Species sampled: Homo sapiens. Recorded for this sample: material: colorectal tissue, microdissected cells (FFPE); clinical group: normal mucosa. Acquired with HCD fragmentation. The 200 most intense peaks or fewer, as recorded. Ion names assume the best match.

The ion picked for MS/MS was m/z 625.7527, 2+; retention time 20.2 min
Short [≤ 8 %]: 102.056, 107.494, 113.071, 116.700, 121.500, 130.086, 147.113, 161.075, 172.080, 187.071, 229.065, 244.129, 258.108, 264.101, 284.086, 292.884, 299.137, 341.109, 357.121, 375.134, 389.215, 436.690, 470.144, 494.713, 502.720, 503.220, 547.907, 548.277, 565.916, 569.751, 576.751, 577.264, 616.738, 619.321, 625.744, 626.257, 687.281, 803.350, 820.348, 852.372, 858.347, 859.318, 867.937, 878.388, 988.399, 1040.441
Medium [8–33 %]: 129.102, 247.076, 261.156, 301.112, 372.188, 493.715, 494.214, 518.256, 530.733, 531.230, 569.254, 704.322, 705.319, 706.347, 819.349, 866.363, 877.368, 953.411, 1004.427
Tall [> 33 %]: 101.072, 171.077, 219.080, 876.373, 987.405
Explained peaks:
y1 147.113
y2 261.156
y3 389.215
y4 518.256
y6 704.322
y7 819.349
y8 876.373
y9 1004.427
y9++ 502.720
b2 247.076
b3 375.134
y1-H2O 129.102
y1-NH3 130.086
y2-NH3 244.129
y3-NH3 372.188
y9-NH3 987.405
y9-H2O++ 493.715
b2-H2O 229.065
b3-H2O 357.121
a2 219.080
internal-GE 187.071
internal-EQ 258.108
internal-QGD 301.112
imm Q 101.072
imm E 102.056
y9-H2O++ 13C 494.214
y9-H2O++ 13C2 494.713
y9++ 13C 503.220
y6 13C 705.319
y7 13C 820.348
Plausible peptides:
1) DMQGDGEEQNK: very high
Mods: none | Chemical formula: C47H75N15O23S | Theoretical neutral mass: 1249.4881 Da | Share of listed intensity explained: 62% | Organism: Homo sapiens